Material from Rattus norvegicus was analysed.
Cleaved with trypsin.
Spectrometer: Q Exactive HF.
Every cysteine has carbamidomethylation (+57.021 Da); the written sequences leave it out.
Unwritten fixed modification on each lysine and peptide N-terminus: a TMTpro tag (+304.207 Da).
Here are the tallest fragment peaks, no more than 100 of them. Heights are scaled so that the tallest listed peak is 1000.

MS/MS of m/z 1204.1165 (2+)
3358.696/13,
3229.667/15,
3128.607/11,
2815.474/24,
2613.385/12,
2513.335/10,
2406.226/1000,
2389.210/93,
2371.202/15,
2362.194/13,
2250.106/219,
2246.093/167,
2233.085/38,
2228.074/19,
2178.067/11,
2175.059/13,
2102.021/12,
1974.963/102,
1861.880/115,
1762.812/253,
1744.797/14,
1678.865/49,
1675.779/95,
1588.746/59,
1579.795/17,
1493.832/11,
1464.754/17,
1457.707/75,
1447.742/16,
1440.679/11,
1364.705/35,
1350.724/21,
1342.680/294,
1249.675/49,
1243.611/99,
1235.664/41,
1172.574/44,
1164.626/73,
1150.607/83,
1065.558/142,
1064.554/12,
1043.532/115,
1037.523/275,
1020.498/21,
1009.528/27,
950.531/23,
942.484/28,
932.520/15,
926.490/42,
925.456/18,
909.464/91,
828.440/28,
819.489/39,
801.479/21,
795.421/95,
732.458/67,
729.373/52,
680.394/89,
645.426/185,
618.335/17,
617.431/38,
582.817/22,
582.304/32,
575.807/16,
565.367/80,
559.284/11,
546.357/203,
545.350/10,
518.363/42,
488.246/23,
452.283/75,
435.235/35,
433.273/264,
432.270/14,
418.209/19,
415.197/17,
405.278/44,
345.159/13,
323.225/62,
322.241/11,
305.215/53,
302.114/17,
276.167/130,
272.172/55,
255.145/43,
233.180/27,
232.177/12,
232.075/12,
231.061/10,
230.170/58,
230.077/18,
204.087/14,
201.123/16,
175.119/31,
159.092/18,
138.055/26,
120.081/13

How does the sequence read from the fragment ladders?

The precursor ion at m/z 1204.1165 carries charge 2+, so its neutral mass is 2406.218 Da.

y fragments, read from the C-terminus, starting with one water and one proton (19.018):
y1 175.119: +156.101 = R
y2 272.172: +97.053 = P
y3 435.235: +163.063 = Y
y4 582.304: +147.069 = F
y5 729.373: +147.069 = F
y6 828.440: +99.067 = V
y7 942.484: +114.044 = N
y8 1043.532: +101.048 = T
y9 1172.574: +129.042 = E
y10 1243.611: +71.037 = A
y11 1342.680: +99.069 = V
y12 1457.707: +115.027 = D
y13 1588.746: +131.039 = M
y14 1675.779: +87.033 = S
y15 1762.812: +87.033 = S
y16 1861.880: +99.068 = V
y17 1974.963: +113.083 = L/I
Final y -> MH+: 432.26 = Q with the terminal +304.21

The b ladder begins at 1.007 (a proton) and is read from the N-terminus:
b1 433.273: +432.266 = Q with the terminal +304.21
b2 546.357: +113.084 = L/I
b3 645.426: +99.069 = V
b4 732.458: +87.032 = S
b5 819.489: +87.031 = S
b6 950.531: +131.042 = M
b7 1065.558: +115.027 = D
b8 1164.626: +99.068 = V
b9 1235.664: +71.038 = A
b10 1364.705: +129.041 = E
b12 1579.795: +215.090 = a gap that could be N + T, or Q + S
b13 1678.865: +99.070 = V

The match is QLVSSMDVAETNVFFYPR (calculated mass 2406.221 Da). These steps cannot tell L from I.

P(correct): 0.99
Peak labels: 175.119 -> y1 +R; 272.172 -> y2 +P; 435.235 -> y3 +Y; 582.304 -> y4 +F; 729.373 -> y5 +F; 828.440 -> y6 +V; 942.484 -> y7 +N; 1043.532 -> y8 +T; 1172.574 -> y9 +E; 1243.611 -> y10 +A; 1342.680 -> y11 +V; 1457.707 -> y12 +D; 1588.746 -> y13 +M; 1675.779 -> y14 +S; 1762.812 -> y15 +S; 1861.880 -> y16 +V; 1974.963 -> y17 +L; 433.273 -> b1 +Q; 546.357 -> b2 +L; 645.426 -> b3 +V; 732.458 -> b4 +S; 819.489 -> b5 +S; 950.531 -> b6 +M; 1065.558 -> b7 +D; 1164.626 -> b8 +V; 1235.664 -> b9 +A; 1364.705 -> b10 +E; 1579.795 -> b12 +TN; 1678.865 -> b13 +V; 255.145 -> y2-NH3; 418.209 -> y3-NH3; 925.456 -> y7-NH3; 1440.679 -> y12-NH3; 1744.797 -> y15-H2O; 801.479 -> b5-H2O; 932.520 -> b6-H2O; 1447.742 -> b11-H2O; 405.278 -> a1; 518.363 -> a2; 617.431 -> a3; 120.081 -> immonium F; 305.215 -> intact tag